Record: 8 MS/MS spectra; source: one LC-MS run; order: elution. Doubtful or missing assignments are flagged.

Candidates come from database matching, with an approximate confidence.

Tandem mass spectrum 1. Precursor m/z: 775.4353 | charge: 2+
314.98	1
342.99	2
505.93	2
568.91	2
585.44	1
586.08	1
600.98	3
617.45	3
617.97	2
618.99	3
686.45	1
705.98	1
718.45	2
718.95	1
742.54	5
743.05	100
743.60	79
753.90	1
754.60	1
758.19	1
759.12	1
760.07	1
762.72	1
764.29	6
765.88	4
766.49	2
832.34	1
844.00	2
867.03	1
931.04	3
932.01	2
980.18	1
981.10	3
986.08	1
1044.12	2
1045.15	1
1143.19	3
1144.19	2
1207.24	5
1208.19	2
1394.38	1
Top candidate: [+229.1629]-IYISGM[+15.9949]APRPSL
Confidence in the match: tentative, 50%
Explained peaks: 342.99 b1, 505.93 b2, 568.91 y5, 600.98 b3-H2O, 617.45 b9++, 618.99 b3, 931.04 y9, 932.01 y9 13C, 981.10 b7, 1044.12 y10, 1045.15 y10 13C, 1207.24 y11, 1208.19 y11 13C

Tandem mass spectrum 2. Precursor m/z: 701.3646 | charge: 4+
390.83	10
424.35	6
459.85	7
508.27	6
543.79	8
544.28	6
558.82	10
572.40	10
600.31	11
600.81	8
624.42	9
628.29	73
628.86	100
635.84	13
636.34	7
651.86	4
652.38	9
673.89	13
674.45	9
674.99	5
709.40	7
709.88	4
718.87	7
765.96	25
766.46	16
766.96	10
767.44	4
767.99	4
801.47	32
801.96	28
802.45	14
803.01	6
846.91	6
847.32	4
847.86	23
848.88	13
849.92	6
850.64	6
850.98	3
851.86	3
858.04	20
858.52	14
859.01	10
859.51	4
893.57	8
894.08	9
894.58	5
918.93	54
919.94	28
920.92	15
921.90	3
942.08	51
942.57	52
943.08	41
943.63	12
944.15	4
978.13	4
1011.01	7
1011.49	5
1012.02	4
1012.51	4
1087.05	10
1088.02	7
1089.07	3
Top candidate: unassigned

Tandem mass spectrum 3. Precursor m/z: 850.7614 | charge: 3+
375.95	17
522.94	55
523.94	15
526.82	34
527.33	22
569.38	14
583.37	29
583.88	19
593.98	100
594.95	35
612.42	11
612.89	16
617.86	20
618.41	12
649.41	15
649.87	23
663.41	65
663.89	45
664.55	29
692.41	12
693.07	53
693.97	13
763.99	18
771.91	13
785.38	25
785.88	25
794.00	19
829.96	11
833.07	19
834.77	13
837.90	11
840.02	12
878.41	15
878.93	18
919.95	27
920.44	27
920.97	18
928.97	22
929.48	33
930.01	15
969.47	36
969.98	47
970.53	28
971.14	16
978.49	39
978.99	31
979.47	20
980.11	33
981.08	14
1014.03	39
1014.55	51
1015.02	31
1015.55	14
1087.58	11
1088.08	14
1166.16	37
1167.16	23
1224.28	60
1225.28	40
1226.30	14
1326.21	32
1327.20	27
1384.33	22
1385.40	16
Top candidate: [+229.1629]-GWGPHC[+57.0215]EIC[+57.0215]PFQ[+0.9840]GTVAFK[+229.1629]
Confidence in the match: tentative, 60%
Not ruled out: [+229.1629]-GWGPHC[+57.0215]EIC[+57.0215]PFQGTVAFK[+229.1629] selected as M+1, speculative, 30%
Taxon: Homo sapiens
Explained peaks (first sequence): 375.95 y1, 522.94 y2, 523.94 y2 13C, 526.82 b7++, 583.37 b8++, 593.98 y3, 594.95 y3 13C, 612.89 y9++, 663.41 b9++, 692.41 y10++, 693.07 y4, 693.97 y4 13C, 763.99 b5, 785.88 b11++, 833.07 y6-H2O, 878.93 b13++, 929.48 b14++, 978.49 b15++, 980.11 y7, 981.08 y7 13C, 1014.55 b16++, 1088.08 b17++, 1166.16 b8, 1167.16 b8 13C, 1224.28 y9, 1225.28 y9 13C, 1326.21 b9, 1327.20 b9 13C, 1384.33 y10, 1385.40 y10 13C

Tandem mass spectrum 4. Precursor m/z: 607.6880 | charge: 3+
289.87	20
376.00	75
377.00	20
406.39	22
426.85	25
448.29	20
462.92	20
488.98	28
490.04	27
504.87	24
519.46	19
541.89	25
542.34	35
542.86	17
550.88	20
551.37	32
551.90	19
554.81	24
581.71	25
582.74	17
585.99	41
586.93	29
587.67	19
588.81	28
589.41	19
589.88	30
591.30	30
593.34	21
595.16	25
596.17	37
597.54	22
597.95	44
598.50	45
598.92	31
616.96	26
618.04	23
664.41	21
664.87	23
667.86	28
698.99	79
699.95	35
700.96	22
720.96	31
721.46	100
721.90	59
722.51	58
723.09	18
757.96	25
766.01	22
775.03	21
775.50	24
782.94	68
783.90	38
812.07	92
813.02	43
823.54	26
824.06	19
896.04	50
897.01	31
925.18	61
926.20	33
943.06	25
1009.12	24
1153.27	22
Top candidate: [+229.1629]-LENLLLLDLQHN[+0.9840]R
Confidence in the match: fair, 80%
Not ruled out: [+229.1629]-LENLLLLDLQ[+0.9840]HNR, speculative, 10%
Taxon: Homo sapiens
Explained peaks (first sequence): 289.87 y2, 426.85 y3, 448.29 y7++, 462.92 b6++, 504.87 y8++, 519.46 b7++, 554.81 y4, 585.99 b3, 667.86 y5, 698.99 b4, 699.95 b4 13C, 766.01 b11++ or y6-NH3, 782.94 y6, 783.90 y6 13C, 812.07 b5, 813.02 b5 13C, 823.54 b12++, 896.04 y7, 897.01 y7 13C, 925.18 b6, 926.20 b6 13C, 1009.12 y8, 1153.27 b8

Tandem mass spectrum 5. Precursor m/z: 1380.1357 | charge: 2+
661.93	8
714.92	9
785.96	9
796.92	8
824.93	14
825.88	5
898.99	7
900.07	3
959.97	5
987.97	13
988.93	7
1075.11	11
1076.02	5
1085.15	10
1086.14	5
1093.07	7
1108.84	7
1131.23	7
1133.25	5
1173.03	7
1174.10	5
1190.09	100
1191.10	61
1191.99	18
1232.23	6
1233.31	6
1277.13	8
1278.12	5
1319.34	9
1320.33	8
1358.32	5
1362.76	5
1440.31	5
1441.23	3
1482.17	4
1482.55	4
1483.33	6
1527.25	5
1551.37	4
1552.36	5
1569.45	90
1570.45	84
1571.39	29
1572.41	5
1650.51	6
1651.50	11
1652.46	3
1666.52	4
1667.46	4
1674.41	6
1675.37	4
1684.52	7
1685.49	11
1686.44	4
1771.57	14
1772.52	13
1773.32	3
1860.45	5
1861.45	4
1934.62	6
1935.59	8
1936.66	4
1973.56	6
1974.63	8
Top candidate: [+229.1629]-GTC[+57.0215]NYYSN[+0.9840]SYSFWLASLNPER
Confidence in the match: firm, 99%
Calculated monoisotopic mass: 2758.2536 Da; Precursor mass error: +1.2 ppm; Taxon: Homo sapiens; Residues the ladder does not order: G1-N4, S16-R21
Explained peaks: 661.93 b4, 714.92 y6, 785.96 y7, 796.92 a5, 824.93 b5, 825.88 b5 13C, 959.97 a6, 987.97 b6, 988.93 b6 13C, 1075.11 b7, 1076.02 b7 13C, 1085.15 y9, 1086.14 y9 13C, 1173.03 b8-NH3, 1174.10 b8-NH3 13C, 1190.09 b8, 1191.10 b8 13C, 1232.23 y10, 1277.13 b9, 1278.12 b9 13C, 1319.34 y11, 1320.33 y11 13C, 1440.31 b10, 1441.23 b10 13C, 1482.55 y12, 1527.25 b11, 1551.37 y13-H2O, 1552.36 y13-NH3, 1569.45 y13, 1570.45 y13 13C, 1666.52 y14-H2O, 1674.41 b12, 1675.37 b12 13C, 1684.52 y14, 1771.57 y15, 1772.52 y15 13C, 1860.45 b13, 1861.45 b13 13C, 1934.62 y16, 1935.59 y16 13C, 1973.56 b14, 1974.63 b14 13C

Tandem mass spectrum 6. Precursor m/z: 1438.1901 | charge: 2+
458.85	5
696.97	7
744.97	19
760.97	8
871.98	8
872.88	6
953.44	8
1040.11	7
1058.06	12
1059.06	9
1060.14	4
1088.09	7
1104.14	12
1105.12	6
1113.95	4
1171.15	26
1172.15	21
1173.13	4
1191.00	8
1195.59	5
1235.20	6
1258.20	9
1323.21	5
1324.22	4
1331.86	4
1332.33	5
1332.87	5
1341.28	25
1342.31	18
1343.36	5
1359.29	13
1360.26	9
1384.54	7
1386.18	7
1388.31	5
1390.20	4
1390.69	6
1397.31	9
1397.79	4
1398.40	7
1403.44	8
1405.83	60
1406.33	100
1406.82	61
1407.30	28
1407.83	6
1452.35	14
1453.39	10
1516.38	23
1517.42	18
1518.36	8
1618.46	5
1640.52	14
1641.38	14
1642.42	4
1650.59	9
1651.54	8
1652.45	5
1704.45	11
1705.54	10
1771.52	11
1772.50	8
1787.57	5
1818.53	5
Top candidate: [+229.1629]-NDYSYWLSTPALM[+15.9949]PMN[+0.9840]MAPITGR
Confidence in the match: speculative, 20%
Not ruled out: [+229.1629]-NDYSYWLSTPALMPM[+15.9949]N[+0.9840]MAPITGR, speculative, 15%; [+229.1629]-NDYSYWLSTPALMPMN[+0.9840]M[+15.9949]APITGR, speculative, 10%; [+229.1629]-NDYSYWLSTPALMP[+15.9949]MN[+0.9840]MAPITGR, speculative, 5%
Explained peaks (first sequence): 458.85 b2, 744.97 y7, 871.98 b5, 1040.11 b6-H2O, 1058.06 b6, 1059.06 b6 13C, 1088.09 y10, 1171.15 b7, 1172.15 b7 13C, 1235.20 y11, 1258.20 b8, 1341.28 b9-H2O, 1359.29 b9, 1360.26 b9 13C, 1516.38 y14, 1517.42 y14 13C, 1640.52 b12, 1641.38 b12 13C, 1704.45 y16, 1705.54 y16 13C, 1787.57 b13

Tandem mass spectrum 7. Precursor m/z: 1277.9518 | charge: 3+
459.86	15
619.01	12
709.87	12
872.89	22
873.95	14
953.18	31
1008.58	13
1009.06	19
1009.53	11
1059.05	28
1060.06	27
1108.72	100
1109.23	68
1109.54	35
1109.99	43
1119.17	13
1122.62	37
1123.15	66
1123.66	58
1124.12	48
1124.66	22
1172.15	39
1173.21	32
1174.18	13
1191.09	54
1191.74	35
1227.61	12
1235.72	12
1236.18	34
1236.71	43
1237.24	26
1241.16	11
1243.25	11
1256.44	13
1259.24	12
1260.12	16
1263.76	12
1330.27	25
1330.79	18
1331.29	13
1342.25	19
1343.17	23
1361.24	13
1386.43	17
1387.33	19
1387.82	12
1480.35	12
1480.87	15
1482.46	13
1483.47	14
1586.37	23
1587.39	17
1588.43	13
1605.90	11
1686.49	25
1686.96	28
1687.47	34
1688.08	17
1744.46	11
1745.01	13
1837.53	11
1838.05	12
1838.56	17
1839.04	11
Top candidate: [+229.1629]-N[+0.9840]DYSYWLSTPEPMPMSMAPITGEN[+0.9840]IRPFISR
Confidence in the match: fair, 70%
Not ruled out: [+229.1629]-N[+0.9840]DYSYWLSTPEPMPMSMAPITGENIRPFISR selected as M+1, speculative, 10%; [+229.1629]-NDYSYWLSTPEPMPMSMAPITGEN[+0.9840]IRPFISR selected as M+1, speculative, 5%
Taxon: Homo sapiens
Explained peaks (first sequence): 459.86 b2, 619.01 y5, 709.87 b4, 872.89 b5, 873.95 b5 13C, 1009.06 y18++, 1059.05 b6, 1123.15 y20++, 1172.15 b7, 1173.21 b7 13C, 1236.71 y22++, 1241.16 b8-H2O, 1259.24 b8, 1330.27 y24++, 1342.25 b9-H2O, 1386.43 y12-NH3, 1387.33 y25++, 1480.35 y26++, 1482.46 y13-H2O, 1483.47 y13-NH3, 1586.37 b11, 1587.39 b11 13C, 1686.96 y29++, 1744.46 y30++

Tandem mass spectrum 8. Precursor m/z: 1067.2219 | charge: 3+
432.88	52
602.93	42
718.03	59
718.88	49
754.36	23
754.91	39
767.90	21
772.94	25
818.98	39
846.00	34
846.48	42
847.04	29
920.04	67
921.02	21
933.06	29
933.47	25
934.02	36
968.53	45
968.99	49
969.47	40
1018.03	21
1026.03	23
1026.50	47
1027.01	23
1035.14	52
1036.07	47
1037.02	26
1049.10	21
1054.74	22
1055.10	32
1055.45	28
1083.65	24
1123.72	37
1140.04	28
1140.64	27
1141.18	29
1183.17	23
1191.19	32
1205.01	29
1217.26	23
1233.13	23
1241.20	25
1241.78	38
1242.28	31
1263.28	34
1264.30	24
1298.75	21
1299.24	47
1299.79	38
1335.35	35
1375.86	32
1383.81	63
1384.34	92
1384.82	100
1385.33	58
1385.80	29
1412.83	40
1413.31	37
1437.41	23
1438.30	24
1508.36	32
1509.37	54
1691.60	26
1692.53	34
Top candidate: ESHPGLFPPTFGAVAPFLADLDTTDGLGK[+229.1629]
Confidence in the match: good, 90%
Calculated monoisotopic mass: 3198.6440 Da; Precursor mass error: -0.0 ppm; Taxon: Homo sapiens; Residues the ladder does not order: E1-F7, P8-V14, P16-L18, G26-L27
Explained peaks: 432.88 y2, 602.93 y4, 718.03 y5, 754.91 b15++, 767.90 b7, 818.98 y6, 846.48 y14++, 920.04 y7, 921.02 y7 13C, 933.06 b18++, 968.99 b19++, 1026.50 b20++, 1035.14 y8, 1140.64 b22++, 1191.19 b23++, 1241.78 b24++, 1263.28 y10, 1264.30 y10 13C, 1299.24 b25++, 1384.34 b27++, 1412.83 b28++, 1437.41 b14, 1438.30 b14 13C, 1508.36 b15, 1691.60 y14

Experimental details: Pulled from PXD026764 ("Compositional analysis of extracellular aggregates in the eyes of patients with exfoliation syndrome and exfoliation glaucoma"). The sample was sourced from Homo sapiens. Recorded for this sample: material: lens capsule; fraction: 29% acetonitrile elution step. The proteins had been digested by trypsin. Fragmentation: CID; instrument: Orbitrap Fusion. The fragment scans are low resolution (about ±0.5 m/z).